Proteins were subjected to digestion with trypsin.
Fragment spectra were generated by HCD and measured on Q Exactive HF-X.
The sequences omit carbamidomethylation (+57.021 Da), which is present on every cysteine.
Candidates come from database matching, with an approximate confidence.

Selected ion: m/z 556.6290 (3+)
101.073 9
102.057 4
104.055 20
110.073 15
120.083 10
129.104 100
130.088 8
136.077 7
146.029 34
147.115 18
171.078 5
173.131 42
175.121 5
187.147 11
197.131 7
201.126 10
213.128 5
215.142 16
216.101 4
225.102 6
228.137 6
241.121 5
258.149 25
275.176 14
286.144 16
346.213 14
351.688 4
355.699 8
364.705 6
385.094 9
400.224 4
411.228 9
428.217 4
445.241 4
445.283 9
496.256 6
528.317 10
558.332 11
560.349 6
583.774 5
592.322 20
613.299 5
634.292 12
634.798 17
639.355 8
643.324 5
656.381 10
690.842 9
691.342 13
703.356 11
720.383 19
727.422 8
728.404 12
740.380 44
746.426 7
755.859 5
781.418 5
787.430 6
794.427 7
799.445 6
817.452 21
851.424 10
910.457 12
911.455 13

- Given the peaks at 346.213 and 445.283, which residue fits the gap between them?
  The two peaks differ by 99.070; this matches valine (V), residue mass 99.068.

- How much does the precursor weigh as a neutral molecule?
  Take the m/z, subtract 1.00728, multiply what remains by 3, and you get 1666.865 Da.

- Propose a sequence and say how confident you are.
  KTSQITSAMQM[+15.9949]VAGAK (confidence 0.99)

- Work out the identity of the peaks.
    147.115 y1
  275.176 y3
  346.213 y4
  445.283 y5
  592.322 y6
  720.383 y7
  851.424 y8
  558.332 b5
  817.452 b8
  129.104 y1-H2O
  130.088 y1-NH3
  201.126 y2-NH3
  258.149 y3-NH3
  528.317 y6-CH4SO
  656.381 y7-CH4SO
  703.356 y7-NH3
  213.128 b2-NH3
  428.217 b4-NH3
  728.404 b7-H2O
  364.705 b7-H2O++
  799.445 b8-H2O
  400.224 b8-H2O++
  228.137 VAG internal
  101.073 imm(Q)
  104.055 imm(M)